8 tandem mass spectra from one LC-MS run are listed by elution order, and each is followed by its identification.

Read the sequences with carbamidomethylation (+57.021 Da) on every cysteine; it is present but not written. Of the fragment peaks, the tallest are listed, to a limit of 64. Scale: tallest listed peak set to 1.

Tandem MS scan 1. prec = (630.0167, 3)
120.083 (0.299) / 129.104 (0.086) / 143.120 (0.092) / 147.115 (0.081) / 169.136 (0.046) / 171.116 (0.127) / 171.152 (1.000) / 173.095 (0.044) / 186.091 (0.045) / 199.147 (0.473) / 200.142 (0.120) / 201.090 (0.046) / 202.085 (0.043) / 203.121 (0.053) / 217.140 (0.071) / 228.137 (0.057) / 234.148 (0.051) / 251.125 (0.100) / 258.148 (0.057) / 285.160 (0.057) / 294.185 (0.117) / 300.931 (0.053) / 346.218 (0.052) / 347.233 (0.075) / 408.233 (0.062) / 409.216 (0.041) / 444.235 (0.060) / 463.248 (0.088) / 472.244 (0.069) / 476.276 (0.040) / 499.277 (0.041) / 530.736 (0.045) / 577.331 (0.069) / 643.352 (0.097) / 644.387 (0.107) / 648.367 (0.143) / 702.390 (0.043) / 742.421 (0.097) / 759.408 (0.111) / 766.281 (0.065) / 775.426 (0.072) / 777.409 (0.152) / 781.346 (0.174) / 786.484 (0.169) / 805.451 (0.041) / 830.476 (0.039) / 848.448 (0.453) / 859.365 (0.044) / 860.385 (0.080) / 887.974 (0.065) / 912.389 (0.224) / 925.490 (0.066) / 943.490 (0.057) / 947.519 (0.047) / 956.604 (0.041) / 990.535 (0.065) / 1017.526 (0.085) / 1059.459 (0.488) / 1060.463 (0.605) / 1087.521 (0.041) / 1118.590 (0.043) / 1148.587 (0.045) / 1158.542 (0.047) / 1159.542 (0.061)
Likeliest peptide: LGSLNATLQNASNELSKK
Reliability: 90%
Bonds covered: 9 of 17; Residues whose order the peaks leave open: A6-L8, N10-A11, S12-K17
Annotation: 147.115 is y(1), 805.451 is y(7), 990.535 is y(9), 1118.590 is y(10), 702.390 is y(13)²⁺, 759.408 is y(14)²⁺, 887.974 is y(17)²⁺, 171.116 is b(2), 258.148 is b(3), 129.104 is y(1)-H2O, 143.120 is a(2)

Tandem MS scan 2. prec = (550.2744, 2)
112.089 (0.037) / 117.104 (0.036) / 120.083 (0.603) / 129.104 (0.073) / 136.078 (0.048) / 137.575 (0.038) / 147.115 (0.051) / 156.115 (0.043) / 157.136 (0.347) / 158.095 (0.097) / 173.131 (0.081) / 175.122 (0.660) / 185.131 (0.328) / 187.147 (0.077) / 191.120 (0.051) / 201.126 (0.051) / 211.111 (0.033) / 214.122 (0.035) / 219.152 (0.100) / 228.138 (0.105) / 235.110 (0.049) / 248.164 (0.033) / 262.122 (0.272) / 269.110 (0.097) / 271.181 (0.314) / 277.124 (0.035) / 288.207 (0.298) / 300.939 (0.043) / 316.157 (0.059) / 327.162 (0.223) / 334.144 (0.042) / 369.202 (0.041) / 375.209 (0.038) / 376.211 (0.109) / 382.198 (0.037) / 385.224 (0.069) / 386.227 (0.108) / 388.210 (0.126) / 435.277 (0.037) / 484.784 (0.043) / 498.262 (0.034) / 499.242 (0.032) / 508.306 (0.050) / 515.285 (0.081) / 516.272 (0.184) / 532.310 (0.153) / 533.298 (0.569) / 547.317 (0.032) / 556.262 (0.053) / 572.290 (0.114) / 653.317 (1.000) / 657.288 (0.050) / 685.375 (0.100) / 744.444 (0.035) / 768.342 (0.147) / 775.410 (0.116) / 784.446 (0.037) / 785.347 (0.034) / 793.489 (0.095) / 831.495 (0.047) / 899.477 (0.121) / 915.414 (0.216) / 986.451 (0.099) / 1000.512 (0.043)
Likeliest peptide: LAFDPSMYR
Reliability: 99%
Bonds covered: 6 of 8; Residues whose order the peaks leave open: S6-Y8
Annotation: 175.122 is y(1), 556.262 is y(4), 653.317 is y(5), 327.162 is y(5)²⁺, 768.342 is y(6), 915.414 is y(7), 986.451 is y(8), 185.131 is b(2), 158.095 is y(1)-NH3, 157.136 is a(2), 334.144 is internal AFD, 112.089 is R-NH3 immonium, 120.083 is F immonium, 136.078 is Y immonium
Probably mixed in: VTDVLFYSR, charge 2, m/z 550.30; its peaks: 201.126 is b(2), 316.157 is b(3), 572.290 is y(4), 685.375 is y(5), 784.446 is y(6), 899.477 is y(7)

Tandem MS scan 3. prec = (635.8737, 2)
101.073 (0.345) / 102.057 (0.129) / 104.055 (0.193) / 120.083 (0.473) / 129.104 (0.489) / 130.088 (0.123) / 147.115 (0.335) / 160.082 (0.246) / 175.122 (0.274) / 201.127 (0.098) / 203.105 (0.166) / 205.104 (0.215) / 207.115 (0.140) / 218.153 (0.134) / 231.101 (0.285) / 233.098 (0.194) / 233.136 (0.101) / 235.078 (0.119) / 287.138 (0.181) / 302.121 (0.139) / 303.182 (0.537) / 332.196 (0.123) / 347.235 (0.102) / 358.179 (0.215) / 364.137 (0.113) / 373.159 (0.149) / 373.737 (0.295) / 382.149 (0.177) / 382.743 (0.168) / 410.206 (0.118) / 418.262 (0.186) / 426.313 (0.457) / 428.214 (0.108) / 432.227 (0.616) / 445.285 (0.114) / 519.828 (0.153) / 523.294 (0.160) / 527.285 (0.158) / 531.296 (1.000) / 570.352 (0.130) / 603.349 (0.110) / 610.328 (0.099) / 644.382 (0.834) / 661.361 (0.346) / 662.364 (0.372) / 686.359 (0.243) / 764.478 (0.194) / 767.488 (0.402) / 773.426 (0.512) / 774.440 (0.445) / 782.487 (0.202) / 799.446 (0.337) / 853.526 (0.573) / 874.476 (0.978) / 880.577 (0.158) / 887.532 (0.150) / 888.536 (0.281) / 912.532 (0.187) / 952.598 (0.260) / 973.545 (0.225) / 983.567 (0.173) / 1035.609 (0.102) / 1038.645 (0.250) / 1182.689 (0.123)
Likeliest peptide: MTSAIGHLLSIK
Reliability: 90%
Bonds covered: 6 of 11; Residues whose order the peaks leave open: S3-A4, G6-L9, S10-I11
Annotation: 147.115 is y(1), 347.235 is y(3), 767.488 is y(7), 880.577 is y(8), 1038.645 is y(10), 519.828 is y(10)²⁺, 570.352 is y(11)²⁺, 233.098 is b(2), 129.104 is y(1)-H2O, 130.088 is y(1)-NH3, 302.121 is b(3)-H2O, 373.159 is b(4)-H2O, 205.104 is a(2), 104.055 is M immonium
Probably mixed in: FSM(ox)LLSELNAK, charge 2, m/z 634.84; its peaks: 218.153 is y(2), 332.196 is y(3), 382.149 is b(3), 445.285 is y(4), 661.361 is y(6), 887.532 is y(8)

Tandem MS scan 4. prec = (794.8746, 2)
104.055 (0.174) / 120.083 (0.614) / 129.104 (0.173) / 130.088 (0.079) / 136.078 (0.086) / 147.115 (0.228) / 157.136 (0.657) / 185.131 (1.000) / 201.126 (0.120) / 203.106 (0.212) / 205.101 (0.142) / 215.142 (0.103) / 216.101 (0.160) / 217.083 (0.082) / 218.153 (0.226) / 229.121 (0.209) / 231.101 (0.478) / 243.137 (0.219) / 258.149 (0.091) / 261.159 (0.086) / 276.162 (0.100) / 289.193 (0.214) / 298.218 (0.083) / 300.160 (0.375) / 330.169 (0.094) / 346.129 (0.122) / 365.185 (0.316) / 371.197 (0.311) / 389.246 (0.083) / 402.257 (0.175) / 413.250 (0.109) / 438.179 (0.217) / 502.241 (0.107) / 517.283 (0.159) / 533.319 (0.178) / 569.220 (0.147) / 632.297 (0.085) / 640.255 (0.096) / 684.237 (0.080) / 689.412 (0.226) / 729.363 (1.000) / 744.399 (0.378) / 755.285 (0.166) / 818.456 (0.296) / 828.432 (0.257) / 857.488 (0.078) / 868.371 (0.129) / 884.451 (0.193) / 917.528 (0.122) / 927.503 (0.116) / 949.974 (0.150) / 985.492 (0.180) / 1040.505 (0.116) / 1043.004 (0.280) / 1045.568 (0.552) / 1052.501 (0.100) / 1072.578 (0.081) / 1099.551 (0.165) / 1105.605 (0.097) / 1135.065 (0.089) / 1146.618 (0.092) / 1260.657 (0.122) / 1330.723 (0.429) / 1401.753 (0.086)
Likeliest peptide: FGTNEDMYELIEK
Reliability: 90%
Bonds covered: 4 of 12; Residues whose order the peaks leave open: F1-G2, T3-E5, D6-L10, I11-E12
Annotation: 147.115 is y(1), 389.246 is y(3), 1040.505 is y(8), 205.101 is b(2), 130.088 is y(1)-NH3, 258.149 is y(2)-H2O, 104.055 is M immonium, 120.083 is F immonium, 136.078 is Y immonium

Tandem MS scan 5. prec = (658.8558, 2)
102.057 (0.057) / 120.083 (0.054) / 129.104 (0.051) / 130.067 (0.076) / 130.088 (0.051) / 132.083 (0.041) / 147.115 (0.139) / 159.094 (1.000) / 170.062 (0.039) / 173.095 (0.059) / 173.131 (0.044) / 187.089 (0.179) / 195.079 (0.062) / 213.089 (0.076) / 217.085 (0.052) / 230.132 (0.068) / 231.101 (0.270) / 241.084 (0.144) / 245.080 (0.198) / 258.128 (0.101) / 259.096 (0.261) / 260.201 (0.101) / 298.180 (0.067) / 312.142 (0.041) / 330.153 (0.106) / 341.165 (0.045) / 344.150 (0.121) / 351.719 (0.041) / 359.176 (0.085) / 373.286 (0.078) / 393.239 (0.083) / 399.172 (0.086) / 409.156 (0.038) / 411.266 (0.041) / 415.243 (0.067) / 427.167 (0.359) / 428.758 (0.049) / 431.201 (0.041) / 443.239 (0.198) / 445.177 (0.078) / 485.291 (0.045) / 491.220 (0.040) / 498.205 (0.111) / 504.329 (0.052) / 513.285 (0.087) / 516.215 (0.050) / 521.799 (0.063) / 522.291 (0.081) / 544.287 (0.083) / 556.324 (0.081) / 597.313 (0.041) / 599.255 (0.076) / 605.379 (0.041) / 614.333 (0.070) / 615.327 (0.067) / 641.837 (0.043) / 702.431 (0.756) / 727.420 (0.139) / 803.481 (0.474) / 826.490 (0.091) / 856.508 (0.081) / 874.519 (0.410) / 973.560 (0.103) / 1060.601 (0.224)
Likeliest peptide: DEVFVIEVNPR
Reliability: 90%
Bonds covered: 6 of 10; Residues whose order the peaks leave open: D1-E2, V8-R11
Annotation: 485.291 is y(4), 614.333 is y(5), 727.420 is y(6), 826.490 is y(7), 973.560 is y(8), 245.080 is b(2), 344.150 is b(3), 491.220 is b(4), 597.313 is y(5)-NH3, 217.085 is a(2), 102.057 is E immonium, 120.083 is F immonium
Probably mixed in: EEWATPTMIIK, charge 2, m/z 659.85; its peaks: 147.115 is y(1), 259.096 is b(2), 260.201 is y(2), 373.286 is y(3), 445.177 is b(3), 504.329 is y(4), 516.215 is b(4), 605.379 is y(5), 702.431 is y(6), 803.481 is y(7), 874.519 is y(8), 1060.601 is y(9)

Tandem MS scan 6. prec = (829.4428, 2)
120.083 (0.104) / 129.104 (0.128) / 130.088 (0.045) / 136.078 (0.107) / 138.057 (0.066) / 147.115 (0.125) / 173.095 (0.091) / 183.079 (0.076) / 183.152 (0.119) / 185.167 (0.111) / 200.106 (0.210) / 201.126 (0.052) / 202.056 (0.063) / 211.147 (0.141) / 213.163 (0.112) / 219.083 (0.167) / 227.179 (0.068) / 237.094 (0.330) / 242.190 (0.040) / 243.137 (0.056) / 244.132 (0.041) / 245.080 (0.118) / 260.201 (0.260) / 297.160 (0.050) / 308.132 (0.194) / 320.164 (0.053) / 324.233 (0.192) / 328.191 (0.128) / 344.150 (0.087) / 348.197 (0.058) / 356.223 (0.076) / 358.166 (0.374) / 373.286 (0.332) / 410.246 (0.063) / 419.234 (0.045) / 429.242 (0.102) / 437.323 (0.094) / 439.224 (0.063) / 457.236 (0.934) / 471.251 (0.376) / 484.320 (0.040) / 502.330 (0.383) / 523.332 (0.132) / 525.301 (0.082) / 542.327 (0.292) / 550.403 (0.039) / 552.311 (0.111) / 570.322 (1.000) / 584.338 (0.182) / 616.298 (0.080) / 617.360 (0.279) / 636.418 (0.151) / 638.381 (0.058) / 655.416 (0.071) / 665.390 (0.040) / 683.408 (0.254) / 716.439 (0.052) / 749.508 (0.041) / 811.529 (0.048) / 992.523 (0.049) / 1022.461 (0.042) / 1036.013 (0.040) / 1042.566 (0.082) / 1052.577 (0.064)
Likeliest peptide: AQPILILNDGSEVAM(ox)A
Reliability: 90%
Bonds covered: 8 of 15; Residues whose order the peaks leave open: A1-Q2, N8-V13, M15-A16
Annotation: 237.094 is y(2), 308.132 is y(3), 1022.461 is y(10), 200.106 is b(2), 297.160 is b(3), 410.246 is b(4), 523.332 is b(5), 636.418 is b(6), 749.508 is b(7), 173.095 is y(2)-CH4SO, 219.083 is y(2)-H2O, 244.132 is y(3)-CH4SO, 183.079 is b(2)-NH3

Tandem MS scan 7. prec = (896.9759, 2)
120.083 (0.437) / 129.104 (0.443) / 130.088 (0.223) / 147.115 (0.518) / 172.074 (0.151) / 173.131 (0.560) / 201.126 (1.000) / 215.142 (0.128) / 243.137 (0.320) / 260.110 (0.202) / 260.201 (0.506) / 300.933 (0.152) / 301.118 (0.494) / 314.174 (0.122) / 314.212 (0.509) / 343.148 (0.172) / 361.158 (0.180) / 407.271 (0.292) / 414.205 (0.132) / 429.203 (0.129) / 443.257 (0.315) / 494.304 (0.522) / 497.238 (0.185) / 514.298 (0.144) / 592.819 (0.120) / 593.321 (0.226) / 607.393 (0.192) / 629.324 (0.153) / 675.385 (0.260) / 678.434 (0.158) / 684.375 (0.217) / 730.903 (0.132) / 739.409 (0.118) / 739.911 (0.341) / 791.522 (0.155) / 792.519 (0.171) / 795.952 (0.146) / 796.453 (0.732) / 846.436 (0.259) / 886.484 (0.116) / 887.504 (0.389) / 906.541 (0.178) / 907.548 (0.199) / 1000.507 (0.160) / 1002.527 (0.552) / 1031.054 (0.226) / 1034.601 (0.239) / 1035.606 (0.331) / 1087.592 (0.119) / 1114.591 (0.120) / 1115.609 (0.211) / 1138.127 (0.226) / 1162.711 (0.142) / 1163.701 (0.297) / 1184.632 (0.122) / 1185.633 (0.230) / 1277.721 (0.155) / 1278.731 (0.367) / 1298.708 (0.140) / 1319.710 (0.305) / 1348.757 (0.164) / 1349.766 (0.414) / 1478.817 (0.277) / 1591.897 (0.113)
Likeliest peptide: MQTIGFIGVGNMGGAIAR
Reliability: 90%
Bonds covered: 6 of 17; Residues whose order the peaks leave open: M1-Q2, G5-F6, G8-V9, G10-R18
Annotation: 846.436 is y(9), 1002.527 is y(11), 1115.609 is y(12), 1319.710 is y(14), 260.110 is b(2), 361.158 is b(3), 343.148 is b(3)-H2O, 120.083 is F immonium
Probably mixed in: SLLEADKQDLALSFLK, charge 2, m/z 896.01; its peaks: 147.115 is y(1), 201.126 is b(2), 260.201 is y(2), 314.212 is b(3), 407.271 is y(3), 443.257 is b(4), 494.304 is y(4), 514.298 is b(5), 607.393 is y(5), 629.324 is b(6), 906.541 is y(8), 1000.507 is b(9), 1034.601 is y(9), 1184.632 is b(11), 1277.721 is y(11), 1348.757 is y(12)

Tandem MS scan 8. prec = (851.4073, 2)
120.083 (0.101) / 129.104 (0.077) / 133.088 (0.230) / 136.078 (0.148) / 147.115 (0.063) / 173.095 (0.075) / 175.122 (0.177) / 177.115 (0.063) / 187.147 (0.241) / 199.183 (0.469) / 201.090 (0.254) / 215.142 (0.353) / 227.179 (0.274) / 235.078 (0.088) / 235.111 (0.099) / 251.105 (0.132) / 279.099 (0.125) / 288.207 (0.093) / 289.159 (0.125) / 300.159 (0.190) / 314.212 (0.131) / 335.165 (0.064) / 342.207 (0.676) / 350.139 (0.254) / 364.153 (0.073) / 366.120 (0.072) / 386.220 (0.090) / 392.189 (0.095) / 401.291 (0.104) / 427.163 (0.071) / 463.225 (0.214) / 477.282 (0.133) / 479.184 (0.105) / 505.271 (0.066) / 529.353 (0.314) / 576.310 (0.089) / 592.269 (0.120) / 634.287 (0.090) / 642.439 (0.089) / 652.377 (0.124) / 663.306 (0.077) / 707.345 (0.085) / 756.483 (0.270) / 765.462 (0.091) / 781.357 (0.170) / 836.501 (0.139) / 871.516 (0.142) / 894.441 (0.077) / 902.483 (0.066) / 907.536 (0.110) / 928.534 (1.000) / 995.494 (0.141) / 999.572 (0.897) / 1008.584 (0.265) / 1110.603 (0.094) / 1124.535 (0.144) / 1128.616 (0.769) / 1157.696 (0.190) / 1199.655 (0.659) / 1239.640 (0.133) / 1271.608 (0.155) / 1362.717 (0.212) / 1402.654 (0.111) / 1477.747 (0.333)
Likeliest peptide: EAVMFETLFEENSR
Reliability: 90%
Bonds covered: 9 of 13; Residues whose order the peaks leave open: E1-A2, E10-S13
Annotation: 175.122 is y(1), 634.287 is y(5), 781.357 is y(6), 894.441 is y(7), 995.494 is y(8), 1124.535 is y(9), 1271.608 is y(10), 1402.654 is y(11), 201.090 is b(2), 300.159 is b(3), 173.095 is a(2), 120.083 is F immonium

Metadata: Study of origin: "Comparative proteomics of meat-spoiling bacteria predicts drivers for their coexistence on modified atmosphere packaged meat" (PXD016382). Experimental condition: material: bacterial cells; medium: meat simulation medium; time: exponential growth phase. Enzymatic digestion was performed using trypsin. Spectra from Q Exactive HF-X, fragmentation method HCD.